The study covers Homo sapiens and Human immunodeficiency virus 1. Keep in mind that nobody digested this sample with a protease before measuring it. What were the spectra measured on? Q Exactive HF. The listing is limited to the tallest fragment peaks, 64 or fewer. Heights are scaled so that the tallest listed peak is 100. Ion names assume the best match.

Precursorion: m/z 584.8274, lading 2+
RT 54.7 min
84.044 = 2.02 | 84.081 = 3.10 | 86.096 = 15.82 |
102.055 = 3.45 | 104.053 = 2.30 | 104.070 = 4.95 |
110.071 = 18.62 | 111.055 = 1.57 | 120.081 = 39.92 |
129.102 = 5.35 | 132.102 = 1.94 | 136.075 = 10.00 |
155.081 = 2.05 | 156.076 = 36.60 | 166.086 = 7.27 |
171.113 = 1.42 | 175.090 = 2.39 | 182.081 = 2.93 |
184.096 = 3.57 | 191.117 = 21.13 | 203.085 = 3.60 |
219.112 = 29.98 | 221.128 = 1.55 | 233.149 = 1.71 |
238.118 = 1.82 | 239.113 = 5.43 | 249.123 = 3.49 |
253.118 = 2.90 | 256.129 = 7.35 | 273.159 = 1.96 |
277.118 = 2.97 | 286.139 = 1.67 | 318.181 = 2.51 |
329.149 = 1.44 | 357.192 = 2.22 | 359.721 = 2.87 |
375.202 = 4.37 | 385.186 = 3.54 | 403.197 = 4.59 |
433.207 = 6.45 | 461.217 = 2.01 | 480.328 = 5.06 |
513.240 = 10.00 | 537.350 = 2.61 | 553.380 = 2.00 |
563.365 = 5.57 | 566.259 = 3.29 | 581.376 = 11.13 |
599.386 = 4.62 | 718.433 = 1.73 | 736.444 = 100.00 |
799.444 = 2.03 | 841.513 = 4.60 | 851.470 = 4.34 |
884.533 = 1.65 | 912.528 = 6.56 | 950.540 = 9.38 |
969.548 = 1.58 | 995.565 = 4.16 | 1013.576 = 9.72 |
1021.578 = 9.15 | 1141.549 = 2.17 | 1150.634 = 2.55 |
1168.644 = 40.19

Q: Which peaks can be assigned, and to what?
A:
* 156.076 = y1 +H
* 736.444 = y6
* 851.470 = y7 +D
* 950.540 = y8 +V
* 1021.578 = y9 +A
* 219.112 = b2 +FA
* 318.181 = b3 +V
* 433.207 = b4 +D
* 799.444 = b7 +PRI
* 912.528 = b8 +I
* 1013.576 = b9 +T
* 239.113 = y2-H2O
* 718.433 = y6-H2O
* 359.721 = y6-H2O(2+)
* 995.565 = b9-H2O
* 191.117 = a2
* 884.533 = a8
* 1168.644 = p
* 171.113 = int. AV
* 286.139 = int. AVD
* 480.328 = int. PRII
* 581.376 = int. PRIIT
* 86.096 = immonium L/I
* 110.071 = immonium H
* 120.081 = immonium F

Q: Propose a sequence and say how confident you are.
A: FAVDPRIITH
Estimated probability: 99%

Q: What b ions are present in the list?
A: b2, b3, b4, b7, b8 and b9.

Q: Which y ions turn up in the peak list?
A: y1, y6, y7, y8 and y9.

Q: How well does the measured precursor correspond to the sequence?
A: The error is +0.2 ppm relative to the theoretical m/z of 584.8273.